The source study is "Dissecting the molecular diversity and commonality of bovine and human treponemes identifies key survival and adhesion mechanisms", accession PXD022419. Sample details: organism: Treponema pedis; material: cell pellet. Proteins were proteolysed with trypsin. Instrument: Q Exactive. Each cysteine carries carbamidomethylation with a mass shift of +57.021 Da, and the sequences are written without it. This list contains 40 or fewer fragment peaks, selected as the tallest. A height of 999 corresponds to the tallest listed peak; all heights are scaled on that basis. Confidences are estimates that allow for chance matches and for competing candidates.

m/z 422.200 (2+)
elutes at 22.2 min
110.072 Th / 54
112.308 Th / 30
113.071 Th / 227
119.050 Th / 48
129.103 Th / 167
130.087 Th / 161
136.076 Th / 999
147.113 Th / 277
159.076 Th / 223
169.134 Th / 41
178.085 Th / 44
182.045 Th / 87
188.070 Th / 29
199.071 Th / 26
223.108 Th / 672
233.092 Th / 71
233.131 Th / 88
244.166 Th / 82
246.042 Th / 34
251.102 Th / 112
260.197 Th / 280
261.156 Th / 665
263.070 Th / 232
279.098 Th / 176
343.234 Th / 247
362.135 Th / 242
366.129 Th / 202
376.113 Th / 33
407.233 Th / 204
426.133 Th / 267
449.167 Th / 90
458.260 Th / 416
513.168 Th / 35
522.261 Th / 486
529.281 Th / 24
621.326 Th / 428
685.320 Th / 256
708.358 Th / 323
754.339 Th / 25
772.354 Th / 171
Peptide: ASYDM(ox)IK (prob. 99%)
Mods: oxidation on M5
Monoisotopic mass: 842.3844 Da
Matched intensity: 62%
Bonds covered: 6 of 6
Neutral mass: 842.385 Da
Order not shown by the fragments: none
Annotation:
* 147.11 = y1 +K
* 260.20 = y2 +I
* 407.23 = y3 +M(ox)
* 522.26 = y4 +D
* 685.32 = y5 +Y
* 772.35 = y6 +S
* 159.08 = b2 +AS
* 129.10 = y1-H2O
* 130.09 = y1-NH3
* 343.23 = y3-CH4SO
* 458.26 = y4-CH4SO
* 621.33 = y5-CH4SO
* 708.36 = y6-CH4SO
* 754.34 = y6-H2O
* 366.13 = SYD internal
* 426.13 = YDM(ox) internal
* 513.17 = SYDM(ox) internal
* 136.08 = imm(Y)